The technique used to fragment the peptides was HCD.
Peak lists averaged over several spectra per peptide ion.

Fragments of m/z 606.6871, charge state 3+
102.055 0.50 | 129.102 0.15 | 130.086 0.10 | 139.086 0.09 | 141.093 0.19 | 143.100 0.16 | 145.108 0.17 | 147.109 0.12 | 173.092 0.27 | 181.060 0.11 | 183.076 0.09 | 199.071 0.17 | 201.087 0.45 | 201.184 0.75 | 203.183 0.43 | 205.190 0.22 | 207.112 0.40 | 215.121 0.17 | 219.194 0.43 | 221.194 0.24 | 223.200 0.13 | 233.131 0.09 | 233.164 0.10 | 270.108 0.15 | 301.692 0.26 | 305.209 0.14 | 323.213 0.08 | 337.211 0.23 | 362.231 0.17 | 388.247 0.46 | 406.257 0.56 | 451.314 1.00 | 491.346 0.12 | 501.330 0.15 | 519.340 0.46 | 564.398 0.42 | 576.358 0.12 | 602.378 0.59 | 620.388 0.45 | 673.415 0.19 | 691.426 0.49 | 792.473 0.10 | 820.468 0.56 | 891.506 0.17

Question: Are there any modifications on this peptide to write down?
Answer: Yes (an iTRAQ 8-plex tag on the N-terminus and an iTRAQ 8-plex tag on K11).

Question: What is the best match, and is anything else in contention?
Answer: (itraq8)-TLTAEAESFLK(itraq8)
How sure: secure, 99%
Other candidates: none

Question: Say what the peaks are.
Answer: y1 451.314, b3-H2O 602.378, b1 406.257, b5 820.468, imm E 102.055, b4 691.426, b2 519.340, int AE 201.087, b3 620.388, y2 564.398, int TA 173.092, b4-H2O 673.415, b6 891.506, b2-H2O 501.330, tag ion 305.209, a2 491.346, a5 792.473, int AE-H2O 183.076

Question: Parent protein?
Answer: ATP synthase subunit alpha, chloroplastic (atpA, P56757), residues 481 to 491.

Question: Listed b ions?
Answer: b1, b2, b3, b4, b5 and b6.

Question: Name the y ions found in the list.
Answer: y1 and y2.